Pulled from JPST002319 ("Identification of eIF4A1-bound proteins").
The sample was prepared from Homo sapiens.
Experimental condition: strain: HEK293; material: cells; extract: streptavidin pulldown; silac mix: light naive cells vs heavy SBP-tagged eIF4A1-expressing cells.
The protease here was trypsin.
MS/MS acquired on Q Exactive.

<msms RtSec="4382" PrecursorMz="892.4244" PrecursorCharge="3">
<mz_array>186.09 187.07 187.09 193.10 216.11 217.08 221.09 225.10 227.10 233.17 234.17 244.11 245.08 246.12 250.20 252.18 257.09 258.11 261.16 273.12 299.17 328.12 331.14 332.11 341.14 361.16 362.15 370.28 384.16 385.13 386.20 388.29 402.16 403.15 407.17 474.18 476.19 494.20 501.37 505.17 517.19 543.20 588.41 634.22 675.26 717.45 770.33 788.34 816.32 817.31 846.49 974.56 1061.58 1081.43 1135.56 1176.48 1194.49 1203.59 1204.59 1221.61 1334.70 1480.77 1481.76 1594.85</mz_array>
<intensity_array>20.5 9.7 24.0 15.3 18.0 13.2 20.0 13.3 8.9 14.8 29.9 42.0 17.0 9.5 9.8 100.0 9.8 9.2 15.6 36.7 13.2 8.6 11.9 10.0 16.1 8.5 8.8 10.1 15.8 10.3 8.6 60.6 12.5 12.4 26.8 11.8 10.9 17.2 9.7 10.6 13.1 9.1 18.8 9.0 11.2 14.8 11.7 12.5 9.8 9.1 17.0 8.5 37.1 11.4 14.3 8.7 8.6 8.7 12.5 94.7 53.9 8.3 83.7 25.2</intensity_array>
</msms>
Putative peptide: YGWSADESGQIFIC[+57.0215]SQEESIK[+8.0142]PK[+8.0142] (confident)
PTMs: carbamidomethylation on C14, a heavy SILAC label on K21 and a heavy SILAC label on K23 | Formula: C105[13C]12H175N25[15N]4O40S | Calculated mass: 2674.2556 Da | Intensity explained: 79% | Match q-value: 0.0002 | Order taken from the database: Y1-G2, A5-Q10, P22-K23
Peaks accounted for: 186.09: internal-GQ; 187.07: internal-AD; 193.10: a2; 216.11: internal-GW-CO; 217.08: internal-ES; 221.09: b2; 233.17: internal-IF-CO; 234.17: y2-H2O; 244.11: internal-GW; 245.08: internal-DE; 250.20: internal-IK[+8.0142]; 252.18: y2; 258.11: internal-QE; 261.16: internal-IF; 273.12: internal-SGQ; 299.17: internal-GQI; 331.14: internal-GWS; 332.11: internal-DES; 370.28: y3-H2O; 386.20: internal-SGQI; 388.29: y3; 402.16: internal-ESGQ; 403.15: internal-SADE; 407.17: b3; 474.18: internal-SQEE; 476.19: b4-H2O; 494.20: b4; 501.37: y4; 505.17: internal-C[+57.0215]SQE; 588.41: y5; 717.45: y6; 846.49: y7; 974.56: y8; 1061.58: y9; 1081.43: b10; 1203.59: y10-H2O; 1204.59: y10-NH3; 1221.61: y10; 1334.70: y11; 1481.76: y12; 1594.85: y13